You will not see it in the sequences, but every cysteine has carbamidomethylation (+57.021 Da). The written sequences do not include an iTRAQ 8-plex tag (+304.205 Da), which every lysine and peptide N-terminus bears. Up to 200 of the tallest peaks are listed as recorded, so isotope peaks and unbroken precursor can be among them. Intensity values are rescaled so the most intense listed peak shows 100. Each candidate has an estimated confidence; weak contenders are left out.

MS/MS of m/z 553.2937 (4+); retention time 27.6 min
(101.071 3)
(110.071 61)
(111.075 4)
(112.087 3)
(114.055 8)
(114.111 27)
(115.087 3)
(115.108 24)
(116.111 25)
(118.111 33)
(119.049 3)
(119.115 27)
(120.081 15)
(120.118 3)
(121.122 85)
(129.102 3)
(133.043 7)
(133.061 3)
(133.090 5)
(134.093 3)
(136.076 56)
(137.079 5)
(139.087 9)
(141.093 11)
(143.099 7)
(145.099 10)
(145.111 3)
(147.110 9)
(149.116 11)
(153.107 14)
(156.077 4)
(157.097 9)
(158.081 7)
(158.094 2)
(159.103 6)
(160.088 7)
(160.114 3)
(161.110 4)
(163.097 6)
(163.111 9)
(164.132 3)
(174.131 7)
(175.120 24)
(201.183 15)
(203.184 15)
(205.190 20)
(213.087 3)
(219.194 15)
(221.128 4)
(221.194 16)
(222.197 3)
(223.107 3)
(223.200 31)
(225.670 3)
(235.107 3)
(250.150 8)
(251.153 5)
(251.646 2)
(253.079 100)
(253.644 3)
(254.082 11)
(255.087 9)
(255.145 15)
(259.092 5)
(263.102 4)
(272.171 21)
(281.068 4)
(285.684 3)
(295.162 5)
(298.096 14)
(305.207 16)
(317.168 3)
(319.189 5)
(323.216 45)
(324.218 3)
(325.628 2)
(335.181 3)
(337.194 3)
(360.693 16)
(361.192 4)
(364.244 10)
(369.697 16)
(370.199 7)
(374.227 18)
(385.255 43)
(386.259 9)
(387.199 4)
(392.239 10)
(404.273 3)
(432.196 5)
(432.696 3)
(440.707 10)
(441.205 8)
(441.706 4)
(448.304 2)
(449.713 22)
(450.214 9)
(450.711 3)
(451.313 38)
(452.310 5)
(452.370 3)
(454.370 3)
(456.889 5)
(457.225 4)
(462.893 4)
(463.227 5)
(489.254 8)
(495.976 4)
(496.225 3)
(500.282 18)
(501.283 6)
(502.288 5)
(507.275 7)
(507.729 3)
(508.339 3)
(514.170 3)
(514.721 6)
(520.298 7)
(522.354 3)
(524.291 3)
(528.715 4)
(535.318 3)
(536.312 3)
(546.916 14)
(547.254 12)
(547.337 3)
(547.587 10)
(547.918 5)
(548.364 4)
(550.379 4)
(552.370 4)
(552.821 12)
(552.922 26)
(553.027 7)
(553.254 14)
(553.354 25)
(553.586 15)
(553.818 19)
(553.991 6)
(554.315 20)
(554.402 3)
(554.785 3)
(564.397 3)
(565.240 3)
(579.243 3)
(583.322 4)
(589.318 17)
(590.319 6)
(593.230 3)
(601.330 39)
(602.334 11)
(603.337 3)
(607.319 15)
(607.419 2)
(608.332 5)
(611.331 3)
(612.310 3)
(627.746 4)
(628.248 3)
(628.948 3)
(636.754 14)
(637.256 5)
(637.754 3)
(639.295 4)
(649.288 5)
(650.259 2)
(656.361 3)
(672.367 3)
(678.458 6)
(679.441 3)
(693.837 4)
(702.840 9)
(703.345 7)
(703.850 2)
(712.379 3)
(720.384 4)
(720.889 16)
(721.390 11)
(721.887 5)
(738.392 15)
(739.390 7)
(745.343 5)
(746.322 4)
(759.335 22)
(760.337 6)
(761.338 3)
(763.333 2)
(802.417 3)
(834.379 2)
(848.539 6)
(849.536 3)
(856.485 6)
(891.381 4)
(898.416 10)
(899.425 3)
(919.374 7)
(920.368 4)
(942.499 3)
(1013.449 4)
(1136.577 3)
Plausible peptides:
#1 SQSYPDENHGLAGVK [0.98]
Chemical formula: C82[13C]14H152N26[15N]2O31
Matched intensity: 27%
Protein: Venom dipeptidyl peptidase 4 (C7M84_015406, A0A3R7LWT5)
Position in protein: 806-820
Organism: Penaeus vannamei
Fragment matches: 451.313 y1, 550.379 y2, 848.539 y6, 672.367 y10++, 720.889 y11++, 802.417 y12++, 392.239 b1, 520.298 b2, 607.319 b3, 712.379 y11-NH3++, 589.318 b3-H2O, 364.244 a1, 101.071 imm Q, 110.071 imm H, 136.076 imm Y, 305.207 cleaved tag, 114.111 tag reporter, 115.108 tag reporter, 116.111 tag reporter, 118.111 tag reporter, 119.115 tag reporter, 120.118 tag reporter, 121.122 tag reporter, 111.075 imm H isotope, 137.079 imm Y isotope, 590.319 b3-H2O isotope, 721.390 y11++ isotope, 721.887 y11++ 2nd isotope, 849.536 y6 isotope

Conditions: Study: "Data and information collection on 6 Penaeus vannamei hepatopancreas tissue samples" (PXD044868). The sample derives from Penaeus vannamei. Recorded for this sample: material: hepatopancreas; treatment: white spot syndrome virus infection; time: 12 h post infection. The protease here was trypsin. Mass spectrometer used: Q Exactive HF.